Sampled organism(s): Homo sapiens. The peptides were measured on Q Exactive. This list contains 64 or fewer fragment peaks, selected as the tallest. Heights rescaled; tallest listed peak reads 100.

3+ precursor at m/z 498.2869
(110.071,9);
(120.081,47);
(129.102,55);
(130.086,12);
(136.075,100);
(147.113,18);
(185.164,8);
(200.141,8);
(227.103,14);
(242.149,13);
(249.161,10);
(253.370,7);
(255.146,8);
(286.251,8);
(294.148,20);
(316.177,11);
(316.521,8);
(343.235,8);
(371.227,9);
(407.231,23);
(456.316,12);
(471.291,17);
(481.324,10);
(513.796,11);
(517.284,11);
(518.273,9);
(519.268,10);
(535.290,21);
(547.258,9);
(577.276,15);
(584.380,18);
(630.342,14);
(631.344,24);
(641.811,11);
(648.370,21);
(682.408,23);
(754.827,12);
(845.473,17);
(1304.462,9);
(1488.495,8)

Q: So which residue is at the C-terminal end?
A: That is lysine (K).

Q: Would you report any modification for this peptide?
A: Yes, the peptide carries oxidation on M11.

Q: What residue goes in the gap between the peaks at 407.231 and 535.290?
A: Taking the difference yields 128.059, in agreement with glutamine (Q), residue mass 128.059.

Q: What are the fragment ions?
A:
y(1) +K 147.113
y(2) +M(ox) 294.148
y(3) +L 407.231
y(4) +Q 535.290
y(5) +L 648.370
y(8)^2+ +PEY 519.268
b(4) 456.316
b(6) +PE 682.408
b(7) +Y 845.473
y(1)-H2O 129.102
y(1)-NH3 130.086
y(3)-CH4SO 343.235
y(4)-CH4SO 471.291
y(4)-H2O 517.284
y(5)-CH4SO 584.380
y(5)-NH3 631.344
y(5)-NH3^2+ 316.177
internal PE 227.103
internal LQ 242.149
Imm-Y 136.075

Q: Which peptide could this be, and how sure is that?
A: LKLTPEYLQLM(ox)K
Est. probability: 99%

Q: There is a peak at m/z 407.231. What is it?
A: The ion at m/z 407.231 is y(3), corresponding to the last 3 residues (LMK), charge 1+.

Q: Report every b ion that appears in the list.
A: b4, b6 and b7.

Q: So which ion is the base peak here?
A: The ion Imm-Y accounts for m/z 136.075: the immonium ion of tyrosine.